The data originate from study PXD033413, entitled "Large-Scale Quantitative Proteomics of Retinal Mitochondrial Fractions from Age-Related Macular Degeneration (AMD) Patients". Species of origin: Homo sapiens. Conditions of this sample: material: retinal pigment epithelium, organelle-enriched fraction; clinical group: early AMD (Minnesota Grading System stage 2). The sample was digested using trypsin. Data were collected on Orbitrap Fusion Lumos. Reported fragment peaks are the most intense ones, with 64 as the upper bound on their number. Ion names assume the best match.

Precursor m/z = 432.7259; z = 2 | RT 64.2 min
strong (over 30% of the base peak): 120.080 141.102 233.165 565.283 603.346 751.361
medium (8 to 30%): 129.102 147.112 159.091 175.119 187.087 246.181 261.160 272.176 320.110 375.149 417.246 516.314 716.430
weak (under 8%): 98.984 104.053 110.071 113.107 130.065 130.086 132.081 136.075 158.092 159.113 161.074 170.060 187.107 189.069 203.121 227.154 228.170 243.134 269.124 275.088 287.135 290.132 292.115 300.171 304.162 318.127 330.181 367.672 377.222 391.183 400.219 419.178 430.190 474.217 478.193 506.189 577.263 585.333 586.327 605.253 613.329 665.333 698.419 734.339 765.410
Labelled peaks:
mz,ion
147.112,y1 +K
246.181,y2 +V
377.222,y3 +M
565.283,y5 +MG
751.361,y6 +W
300.171,b2 +IW
129.102,y1-H2O
130.086,y1-NH3
228.170,y2-H2O
734.339,y6-NH3
367.672,y6-NH3++
272.176,a2
320.110,int MGM
375.149,int WMG
419.178,int MGMV
506.189,int WMGM
104.053,Imm-M
159.091,Imm-W
Call: IWMGMVK
Certainty: 0.98
Mods: none | Calculated mass: 863.4398 Da | Share of listed intensity explained: 35% | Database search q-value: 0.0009 | Protein: Carnitine O-palmitoyltransferase 1, liver isoform (CPT1A, P50416) | Taxon: Homo sapiens | Order taken from the database: M3-G4
Probable second peptide in the scan: FLSVLER [z=2] - y1 175.119, b2 261.160, y2 304.162, y3 417.246, y4 516.314, y5 603.346, y6 716.430